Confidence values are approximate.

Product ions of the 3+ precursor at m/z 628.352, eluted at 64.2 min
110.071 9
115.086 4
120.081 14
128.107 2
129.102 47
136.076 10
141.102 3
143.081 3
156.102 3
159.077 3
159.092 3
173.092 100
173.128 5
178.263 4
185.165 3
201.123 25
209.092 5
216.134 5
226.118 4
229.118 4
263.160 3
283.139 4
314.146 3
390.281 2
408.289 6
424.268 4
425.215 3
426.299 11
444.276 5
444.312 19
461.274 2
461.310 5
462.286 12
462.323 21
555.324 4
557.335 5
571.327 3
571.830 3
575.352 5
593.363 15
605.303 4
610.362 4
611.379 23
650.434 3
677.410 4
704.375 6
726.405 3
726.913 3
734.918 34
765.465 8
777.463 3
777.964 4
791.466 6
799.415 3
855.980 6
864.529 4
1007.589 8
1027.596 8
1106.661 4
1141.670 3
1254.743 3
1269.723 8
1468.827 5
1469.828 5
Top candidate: AAGNKYVPRAILVDLEPG (very high, 99%)
Modified residues: none
Theoretical neutral mass: 1882.0312 Da
Matched intensity: 39%
Cleavages seen: 10 of 17
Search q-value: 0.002
Source protein: Tubulin beta-2A chain (TUBB2A, Q13885)
Order taken from the database: G3-N4, K5-Y6, P8-I11, P17-G18
Identified fragments: 115.09 a2; 136.08 Imm-Y; 143.08 b2; 173.09 y2; 314.15 b4; 424.27 int(VPRA); 425.22 b5-NH3; 571.33 b11^2; 571.83 b11^2 isotope; 605.30 b6; 650.43 int(PRAILV); 677.41 b13^2; 704.38 b7; 726.41 b14-NH3^2; 726.91 b14-NH3^2 isotope; 734.92 b14^2; 791.47 b15^2; 855.98 b16^2; 1254.74 b12; 1468.83 b14; 1469.83 b14 isotope

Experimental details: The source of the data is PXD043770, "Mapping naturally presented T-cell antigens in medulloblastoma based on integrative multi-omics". Organism: Homo sapiens. Sample conditions: material: brain tumor tissue; clinical group: medulloblastoma; extract: HLA class II immunoprecipitation (Tü39 and L243). The workflow contained no protease digestion step. These are HCD spectra acquired on Orbitrap Fusion Lumos.